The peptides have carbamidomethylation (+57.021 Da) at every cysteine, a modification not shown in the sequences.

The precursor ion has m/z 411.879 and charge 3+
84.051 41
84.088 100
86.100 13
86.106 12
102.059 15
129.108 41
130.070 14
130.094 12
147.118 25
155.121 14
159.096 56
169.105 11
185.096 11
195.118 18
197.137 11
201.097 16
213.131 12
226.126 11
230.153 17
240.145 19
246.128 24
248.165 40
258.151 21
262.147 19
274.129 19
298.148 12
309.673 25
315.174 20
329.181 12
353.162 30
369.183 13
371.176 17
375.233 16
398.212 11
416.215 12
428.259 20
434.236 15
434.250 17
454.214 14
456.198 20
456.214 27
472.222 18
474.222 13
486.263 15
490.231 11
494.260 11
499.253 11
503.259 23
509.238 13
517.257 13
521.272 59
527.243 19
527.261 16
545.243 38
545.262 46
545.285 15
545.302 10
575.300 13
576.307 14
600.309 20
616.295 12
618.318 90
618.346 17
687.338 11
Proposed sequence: KEESAAPSWTK
Certainty: 99%
Mods: none; Formula: C54H84N14O19; Calculated mass: 1232.6037 Da; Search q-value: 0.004; Neutral mass: 1232.615 Da; Cleavage: one end was not made by the enzyme
Peak identities:
248.165 → y2
434.236 → y3
521.272 → y4
618.318 → y5
474.222 → b4
545.262 → b5
616.295 → b6
503.259 → y4-H2O
600.309 → y5-H2O
369.183 → b3-H2O
456.214 → b4-H2O
527.243 → b5-H2O
230.153 → a2
472.222 → PSWT internal

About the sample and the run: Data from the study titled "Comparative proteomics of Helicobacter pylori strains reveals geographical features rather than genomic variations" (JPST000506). Experimental condition: organism: Helicobacter pylori. Protease used: trypsin.